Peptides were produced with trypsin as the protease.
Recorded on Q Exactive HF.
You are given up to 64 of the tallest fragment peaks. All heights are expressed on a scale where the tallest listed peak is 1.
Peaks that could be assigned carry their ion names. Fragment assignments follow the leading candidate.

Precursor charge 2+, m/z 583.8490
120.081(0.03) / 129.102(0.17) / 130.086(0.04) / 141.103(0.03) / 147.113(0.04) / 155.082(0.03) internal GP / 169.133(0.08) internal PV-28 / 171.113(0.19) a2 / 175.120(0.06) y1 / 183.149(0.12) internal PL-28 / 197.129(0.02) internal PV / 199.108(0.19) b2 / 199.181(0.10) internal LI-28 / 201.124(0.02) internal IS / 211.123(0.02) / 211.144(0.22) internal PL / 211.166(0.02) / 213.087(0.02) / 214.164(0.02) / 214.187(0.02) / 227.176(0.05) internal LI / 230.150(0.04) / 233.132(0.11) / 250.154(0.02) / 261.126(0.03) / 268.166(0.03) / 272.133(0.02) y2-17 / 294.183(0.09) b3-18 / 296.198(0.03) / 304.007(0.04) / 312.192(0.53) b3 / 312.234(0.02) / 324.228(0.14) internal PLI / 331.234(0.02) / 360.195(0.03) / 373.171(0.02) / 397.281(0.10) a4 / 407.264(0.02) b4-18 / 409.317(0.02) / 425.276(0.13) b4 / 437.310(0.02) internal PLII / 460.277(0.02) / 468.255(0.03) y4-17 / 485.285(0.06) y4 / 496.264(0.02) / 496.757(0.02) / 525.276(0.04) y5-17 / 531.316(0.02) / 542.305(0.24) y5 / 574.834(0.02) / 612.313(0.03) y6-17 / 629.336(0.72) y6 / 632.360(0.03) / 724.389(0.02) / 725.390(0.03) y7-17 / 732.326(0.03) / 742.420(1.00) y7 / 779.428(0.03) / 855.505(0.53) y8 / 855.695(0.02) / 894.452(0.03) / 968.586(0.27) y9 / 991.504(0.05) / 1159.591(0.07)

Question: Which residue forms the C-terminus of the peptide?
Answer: It is arginine (R).

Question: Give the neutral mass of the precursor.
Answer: 1165.683 Da; that is (m/z − 1.00728) times 2.

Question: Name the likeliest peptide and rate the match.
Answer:
- TPLIISGPVNR: 0.99
Looks chimeric with: M[Oxidation]LVTKPAPDFTAEAIK (3+), giving y1 147.113, b2 261.126, y3 331.234, b3 360.195, y4 460.277, y5 531.316, y6 632.360, y7 779.428, y8 894.452, y9 991.504